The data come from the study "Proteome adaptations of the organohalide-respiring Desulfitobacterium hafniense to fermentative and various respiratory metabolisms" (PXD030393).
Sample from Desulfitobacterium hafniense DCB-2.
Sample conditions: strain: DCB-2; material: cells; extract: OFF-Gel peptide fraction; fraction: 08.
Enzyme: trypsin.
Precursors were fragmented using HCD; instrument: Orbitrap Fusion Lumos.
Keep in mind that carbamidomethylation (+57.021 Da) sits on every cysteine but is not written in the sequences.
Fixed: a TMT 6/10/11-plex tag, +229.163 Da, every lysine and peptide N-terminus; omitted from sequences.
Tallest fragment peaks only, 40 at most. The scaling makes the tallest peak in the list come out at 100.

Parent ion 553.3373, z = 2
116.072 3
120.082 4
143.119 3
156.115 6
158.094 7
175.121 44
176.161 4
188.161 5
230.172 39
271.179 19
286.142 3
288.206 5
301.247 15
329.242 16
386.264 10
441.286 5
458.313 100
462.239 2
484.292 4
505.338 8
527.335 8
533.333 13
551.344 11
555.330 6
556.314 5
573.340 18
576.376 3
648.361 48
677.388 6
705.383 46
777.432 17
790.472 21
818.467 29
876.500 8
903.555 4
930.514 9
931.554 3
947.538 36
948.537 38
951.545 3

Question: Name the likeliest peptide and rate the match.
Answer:
- VGFN[Deamidated]GIIR, probability 99%

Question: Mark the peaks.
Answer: 120.082 (imm. F) | 158.094 (y1-NH3) | 175.121 (y1) | 230.172 (cleaved tag) | 271.179 (y2-NH3) | 286.142 (int N[Deamidated]GI) | 288.206 (y2) | 301.247 (a1) | 329.242 (b1) | 386.264 (b2) | 441.286 (y4-NH3) | 458.313 (y4) | 505.338 (a3) | 533.333 (b3) | 556.314 (y5-NH3) | 573.340 (y5) | 648.361 (b4) | 677.388 (a5) | 705.383 (b5) | 777.432 (y7) | 790.472 (a6) | 818.467 (b6) | 903.555 (a7) | 931.554 (b7)